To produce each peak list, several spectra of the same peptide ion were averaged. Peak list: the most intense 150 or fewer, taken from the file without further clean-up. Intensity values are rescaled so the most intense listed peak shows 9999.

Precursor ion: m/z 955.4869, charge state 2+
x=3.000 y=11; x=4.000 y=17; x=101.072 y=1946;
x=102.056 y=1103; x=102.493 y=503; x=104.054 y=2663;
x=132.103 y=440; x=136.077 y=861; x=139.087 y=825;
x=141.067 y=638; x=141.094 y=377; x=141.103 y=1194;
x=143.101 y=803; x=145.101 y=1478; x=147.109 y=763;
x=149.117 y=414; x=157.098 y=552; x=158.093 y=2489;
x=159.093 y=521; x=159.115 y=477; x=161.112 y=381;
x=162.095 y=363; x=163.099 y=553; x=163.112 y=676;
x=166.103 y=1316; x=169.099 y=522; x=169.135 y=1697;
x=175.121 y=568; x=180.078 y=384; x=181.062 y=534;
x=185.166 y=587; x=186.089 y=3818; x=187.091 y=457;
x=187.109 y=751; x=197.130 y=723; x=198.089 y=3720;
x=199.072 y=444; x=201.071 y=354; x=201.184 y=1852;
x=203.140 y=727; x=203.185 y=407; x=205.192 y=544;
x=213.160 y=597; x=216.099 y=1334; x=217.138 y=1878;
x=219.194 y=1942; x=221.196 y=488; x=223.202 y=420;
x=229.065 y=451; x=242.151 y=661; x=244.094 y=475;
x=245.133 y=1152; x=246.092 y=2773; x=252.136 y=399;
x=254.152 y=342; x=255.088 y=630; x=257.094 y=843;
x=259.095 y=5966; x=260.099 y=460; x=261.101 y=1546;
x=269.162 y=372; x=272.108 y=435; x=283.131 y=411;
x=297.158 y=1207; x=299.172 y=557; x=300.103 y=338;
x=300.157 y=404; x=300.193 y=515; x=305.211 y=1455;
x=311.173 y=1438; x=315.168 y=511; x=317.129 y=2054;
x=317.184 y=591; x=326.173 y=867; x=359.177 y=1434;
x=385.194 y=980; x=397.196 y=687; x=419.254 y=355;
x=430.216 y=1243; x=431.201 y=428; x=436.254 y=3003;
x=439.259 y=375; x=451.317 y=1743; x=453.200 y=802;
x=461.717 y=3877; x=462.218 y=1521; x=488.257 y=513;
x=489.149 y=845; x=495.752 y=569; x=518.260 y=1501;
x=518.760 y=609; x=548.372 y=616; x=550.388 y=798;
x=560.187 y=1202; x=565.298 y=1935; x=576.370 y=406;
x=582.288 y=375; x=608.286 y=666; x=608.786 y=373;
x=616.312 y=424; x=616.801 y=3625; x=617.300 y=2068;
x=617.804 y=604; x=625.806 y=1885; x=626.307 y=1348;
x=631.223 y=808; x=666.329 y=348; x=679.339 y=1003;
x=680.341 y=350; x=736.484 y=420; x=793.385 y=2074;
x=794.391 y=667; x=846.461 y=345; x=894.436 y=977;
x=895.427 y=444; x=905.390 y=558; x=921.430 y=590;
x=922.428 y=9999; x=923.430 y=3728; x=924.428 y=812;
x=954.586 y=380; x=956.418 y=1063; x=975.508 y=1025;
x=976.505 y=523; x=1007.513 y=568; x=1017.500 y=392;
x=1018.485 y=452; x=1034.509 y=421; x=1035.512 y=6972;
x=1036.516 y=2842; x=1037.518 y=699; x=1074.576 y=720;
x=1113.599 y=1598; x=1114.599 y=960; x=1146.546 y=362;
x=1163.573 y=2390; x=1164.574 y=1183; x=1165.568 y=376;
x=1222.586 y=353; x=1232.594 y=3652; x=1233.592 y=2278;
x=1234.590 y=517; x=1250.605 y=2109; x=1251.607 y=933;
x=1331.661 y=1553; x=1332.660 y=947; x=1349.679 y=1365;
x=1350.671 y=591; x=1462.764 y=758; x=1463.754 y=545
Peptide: (itraq8)-MENNEIQSVLMNAL (high)
Modified residues: an iTRAQ 8-plex tag on the N-terminus | Formula: C73[13C]7H136N21[15N]O27S2 | Explained intensity: 43% | Backbone bonds with an ion: 13 of 13 | Protein: Acid stress protein IbaG (ibaG, P0A9W6) | Organism: Escherichia coli | Stretches of unproven order: none
Peak identities: imm Q 101.072; imm E 102.056; imm M 104.054; y1+ 132.103; y2+ 203.140; internal QSV-H2O 297.158; y3-H2O+ 299.172; y3-NH3+ 300.157; internal SVL 300.193; whole tag 305.211; internal QSV 315.168; internal MNA 317.129; y3+ 317.184; internal LMN 359.177; y4-H2O+ 430.216; y4-NH3+ 431.201; b1+ 436.254; b2+ 565.298; b3+ 679.339; b3+ isotope 680.341; b4+ 793.385; b4+ isotope 794.391; a5+ 894.436; a5+ isotope 895.427; b5+ 922.428; b5+ isotope 923.430; b5+ 2nd isotope 924.428; a6+ 1007.513; b6-H2O+ 1017.500; b6-NH3+ 1018.485; b6+ 1035.512; b6+ isotope 1036.516; b6+ 2nd isotope 1037.518; b7-NH3+ 1146.546; b7+ 1163.573; b7+ isotope 1164.574; b7+ 2nd isotope 1165.568; b8-H2O+ 1232.594; b8-H2O+ isotope 1233.592; b8-H2O+ 2nd isotope 1234.590; b8+ 1250.605; b8+ isotope 1251.607; b9-H2O+ 1331.661; b9-H2O+ isotope 1332.660; b9+ 1349.679; b9+ isotope 1350.671; b10+ 1462.764; b10+ isotope 1463.754

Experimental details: Species: Escherichia coli. Precursors were fragmented using HCD.